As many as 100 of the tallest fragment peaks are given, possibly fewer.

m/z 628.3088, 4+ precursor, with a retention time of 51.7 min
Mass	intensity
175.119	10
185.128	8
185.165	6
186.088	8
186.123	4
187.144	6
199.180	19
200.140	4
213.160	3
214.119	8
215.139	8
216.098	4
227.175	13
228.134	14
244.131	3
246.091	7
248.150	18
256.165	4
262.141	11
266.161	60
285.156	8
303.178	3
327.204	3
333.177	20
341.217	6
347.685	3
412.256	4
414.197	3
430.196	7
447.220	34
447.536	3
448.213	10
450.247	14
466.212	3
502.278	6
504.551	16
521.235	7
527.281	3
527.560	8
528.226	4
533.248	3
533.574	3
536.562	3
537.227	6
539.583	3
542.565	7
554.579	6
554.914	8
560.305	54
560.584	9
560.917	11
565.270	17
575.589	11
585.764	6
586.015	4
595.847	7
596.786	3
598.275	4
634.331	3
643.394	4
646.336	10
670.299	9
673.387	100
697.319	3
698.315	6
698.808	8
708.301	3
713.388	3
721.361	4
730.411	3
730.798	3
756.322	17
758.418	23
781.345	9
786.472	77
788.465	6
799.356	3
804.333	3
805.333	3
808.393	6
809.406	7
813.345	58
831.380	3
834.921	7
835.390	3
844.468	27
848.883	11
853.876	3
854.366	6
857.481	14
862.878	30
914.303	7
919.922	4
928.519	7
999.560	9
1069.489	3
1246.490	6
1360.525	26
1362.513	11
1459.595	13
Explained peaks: 262.141 y2 +DK, 333.177 y3 +A, 447.220 y4 +N, 560.305 y5 +I, 673.387 y6 +I, 786.472 y7 +I, 266.161 b2 +HK, 596.786 b10++, 670.299 b11++ +M[Oxidation], 698.808 b12++ +G, 466.212 b12+++, 756.322 b13++ +D, 504.551 b13+++, 813.345 b14++ +N, 542.565 b14+++, 862.878 b15++ +V, 575.589 b15+++, 244.131 y2-H2O, 430.196 y4-NH3, 248.150 b2-H2O, 347.685 b6-H2O++, 804.333 b14-H2O++, 853.876 b15-H2O++, 854.366 b15-NH3++, 185.165 int VI-CO, 186.088 int NA, 186.123 int NV-CO, 199.180 int II-CO, 200.140 int IN-CO, 213.160 int VI, 214.119 int NV, 227.175 int II, 228.134 int IN, 327.204 int KPT, 341.217 int IIN, 412.256 int IINA, 414.197 int INAD
Proposed sequence: HKPTFTPHMDM[Oxidation]GDNVIIINADK
Match confidence: tentative, 60%
Close rivals: HKPTYTPHMDMGDNVIIINADK (doubtful, 20%); HKPTFTPHM[Oxidation]DMGDNVIIINADK (doubtful, 15%)

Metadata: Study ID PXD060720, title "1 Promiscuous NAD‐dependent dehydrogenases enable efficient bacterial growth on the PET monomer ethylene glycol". Taxonomy: Paracoccus denitrificans SD1. The study asks which enzymes let Paracoccus denitrificans grow on the PET monomer ethylene glycol. Label-free whole-cell proteomics compared cells grown on ethylene glycol with cells grown on glyoxylate, and also profiled laboratory-evolved strains grown on ethylene glycol. Sample conditions: material: cells. The proteins underwent trypsin digestion. Fragmentation was carried out by HCD, with Orbitrap Exploris 480 as the instrument.